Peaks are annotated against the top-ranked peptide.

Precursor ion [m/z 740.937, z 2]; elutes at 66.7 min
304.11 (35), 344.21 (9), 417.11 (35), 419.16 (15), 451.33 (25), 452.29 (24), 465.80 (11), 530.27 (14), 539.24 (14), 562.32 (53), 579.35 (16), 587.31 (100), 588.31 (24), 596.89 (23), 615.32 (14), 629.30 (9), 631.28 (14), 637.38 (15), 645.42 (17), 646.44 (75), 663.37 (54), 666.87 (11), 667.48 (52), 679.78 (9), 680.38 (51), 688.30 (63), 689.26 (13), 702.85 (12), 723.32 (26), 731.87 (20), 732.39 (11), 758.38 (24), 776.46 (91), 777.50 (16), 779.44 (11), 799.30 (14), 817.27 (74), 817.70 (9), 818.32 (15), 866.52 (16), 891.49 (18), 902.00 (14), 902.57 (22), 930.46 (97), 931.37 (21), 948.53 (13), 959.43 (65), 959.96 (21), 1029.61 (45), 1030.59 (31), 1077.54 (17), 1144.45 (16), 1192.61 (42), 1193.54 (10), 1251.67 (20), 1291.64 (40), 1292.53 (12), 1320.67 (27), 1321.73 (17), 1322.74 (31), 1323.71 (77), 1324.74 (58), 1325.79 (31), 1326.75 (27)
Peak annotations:
| m/z | ion |
|---|---|
| 587.31 | a2 |
| 1029.61 | y6 |
| 451.33 | y1 |
| 902.57 | b5 |
| 731.87 | parent-18^2+ |
| 579.35 | y2 |
| 866.52 | y5 |
| 615.32 | b2 |
| 779.44 | y4 |
Peptide call: (tmtpro)-FYSSLQK(tmtpro) (98%)
PTMs: a TMTpro tag on the N-terminus and a TMTpro tag on K7
Theoretical neutral mass: 1479.8583 Da
Bond coverage: 5 of 6
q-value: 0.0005
Protein: Uncharacterized protein (KY5_7844c, A0A291QMT0)
Measured neutral mass: 1479.859 Da
Stretches of unproven order: S4-L5

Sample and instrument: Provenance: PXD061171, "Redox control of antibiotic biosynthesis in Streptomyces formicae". The sample originates from Streptomyces formicae. Recorded for this sample: material: whole-cell biomass; medium: SFM agar; time: 5 days growth. The peptides come from proteins digested with trypsin. The measurements used Orbitrap Eclipse as the mass spectrometer and CID for fragmentation. Fragment m/z values are accurate only to about 0.5.